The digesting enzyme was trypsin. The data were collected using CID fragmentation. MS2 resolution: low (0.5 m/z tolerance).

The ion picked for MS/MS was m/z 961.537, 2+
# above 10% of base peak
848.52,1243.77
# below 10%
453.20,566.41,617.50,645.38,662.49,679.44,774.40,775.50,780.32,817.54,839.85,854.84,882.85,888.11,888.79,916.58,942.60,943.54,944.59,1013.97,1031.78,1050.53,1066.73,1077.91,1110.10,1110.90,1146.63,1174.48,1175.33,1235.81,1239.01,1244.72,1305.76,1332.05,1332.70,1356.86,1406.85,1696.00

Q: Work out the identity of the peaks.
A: 617.50 = y5+; 817.54 = y7+ +SI; 916.58 = y8+ +V; 1146.63 = y10+ +DD; 1243.77 = y11+ +P; 1356.86 = y12+ +L; 1696.00 = y15+ +PNQ; 848.52 = y15++; 566.41 = b5+; 679.44 = b6+ +L; 1305.76 = b12+; 1406.85 = b13+ +T; 662.49 = b6-NH3+; 1244.72 = y11+ iso1

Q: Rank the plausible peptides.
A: LLPNQLPDDVSITLIDR (99%)

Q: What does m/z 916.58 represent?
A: mz=916.58; ion=y8+; description=the last 8 residues (VSITLIDR), charge 1+

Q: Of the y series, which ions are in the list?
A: y5, y7, y8, y10, y11, y12 and y15.

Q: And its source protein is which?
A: NADH dehydrogenase-like protein YutJ (yutJ, O32117), residues 20 to 36.